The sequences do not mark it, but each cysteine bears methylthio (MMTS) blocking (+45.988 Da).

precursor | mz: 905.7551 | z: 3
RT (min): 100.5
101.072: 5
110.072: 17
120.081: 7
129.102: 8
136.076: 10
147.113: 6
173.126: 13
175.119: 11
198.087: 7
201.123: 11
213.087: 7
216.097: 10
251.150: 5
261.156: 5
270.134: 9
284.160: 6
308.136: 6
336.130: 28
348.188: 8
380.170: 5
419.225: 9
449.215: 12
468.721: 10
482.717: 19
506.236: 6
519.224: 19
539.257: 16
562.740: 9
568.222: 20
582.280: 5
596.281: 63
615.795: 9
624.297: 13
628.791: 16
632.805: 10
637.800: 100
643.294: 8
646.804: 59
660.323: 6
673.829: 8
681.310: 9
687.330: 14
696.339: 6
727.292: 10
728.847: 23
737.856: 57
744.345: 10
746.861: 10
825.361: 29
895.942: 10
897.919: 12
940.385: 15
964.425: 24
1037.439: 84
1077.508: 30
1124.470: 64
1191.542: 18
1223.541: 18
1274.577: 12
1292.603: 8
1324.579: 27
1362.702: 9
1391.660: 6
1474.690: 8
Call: unassigned
Measured neutral mass: 2714.243 Da

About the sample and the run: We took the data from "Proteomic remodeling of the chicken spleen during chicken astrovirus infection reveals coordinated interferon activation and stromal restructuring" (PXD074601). Organism: Gallus gallus. Conditions of this sample: strain: specific-pathogen-free White Leghorn; material: spleen; time: 4 days post-infection. Digestion of the proteins employed trypsin. Data acquired on Q Exactive.